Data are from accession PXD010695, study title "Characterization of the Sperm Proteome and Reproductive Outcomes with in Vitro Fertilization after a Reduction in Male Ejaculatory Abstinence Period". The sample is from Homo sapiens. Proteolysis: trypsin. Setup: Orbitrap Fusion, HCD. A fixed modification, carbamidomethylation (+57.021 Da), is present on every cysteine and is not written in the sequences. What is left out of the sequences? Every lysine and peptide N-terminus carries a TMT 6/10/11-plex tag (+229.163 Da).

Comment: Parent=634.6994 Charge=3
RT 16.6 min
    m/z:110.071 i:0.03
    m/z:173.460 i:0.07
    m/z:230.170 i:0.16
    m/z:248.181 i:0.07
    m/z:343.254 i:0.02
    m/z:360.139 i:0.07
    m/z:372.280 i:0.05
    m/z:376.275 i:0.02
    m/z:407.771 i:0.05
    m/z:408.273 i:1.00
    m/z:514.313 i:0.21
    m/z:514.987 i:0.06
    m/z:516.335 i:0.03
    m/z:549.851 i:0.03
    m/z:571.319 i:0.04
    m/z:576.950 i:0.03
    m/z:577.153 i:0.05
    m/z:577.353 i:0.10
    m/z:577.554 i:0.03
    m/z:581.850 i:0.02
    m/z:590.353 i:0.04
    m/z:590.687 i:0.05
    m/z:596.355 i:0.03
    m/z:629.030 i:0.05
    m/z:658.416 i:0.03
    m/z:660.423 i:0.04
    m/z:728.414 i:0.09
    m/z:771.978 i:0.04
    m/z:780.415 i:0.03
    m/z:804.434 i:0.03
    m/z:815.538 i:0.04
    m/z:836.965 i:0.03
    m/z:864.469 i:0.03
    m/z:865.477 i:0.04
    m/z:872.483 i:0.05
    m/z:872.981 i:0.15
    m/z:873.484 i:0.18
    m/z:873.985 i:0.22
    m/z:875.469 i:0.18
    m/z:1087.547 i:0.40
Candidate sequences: {"IKDPDASKPED": 0.99}
Molecular formula: C75[13C]12H143N16[15N]3O27; Calculated monoisotopic mass: 1901.0714 Da; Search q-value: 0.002; Protein match: Calreticulin (CALR, P27797); Protein positions: 208-218; Peptide ends: one end was not made by the enzyme; Order not fixed by the main ion series: K2-D3, P4-D5, S7-K8, P9-D11
Fragment annotation: cleaved tag (230.170) | b1 (343.254) | y3 (360.139) | b3^2+ (408.273) | b5^2+ (514.313) | internal ASK (516.335) | internal PDASK (728.414) | b8^2+ (771.978) | y10^2+ (780.415) | y5 (804.434) | b3 (815.538) | y6 (875.469) | y8 (1087.547)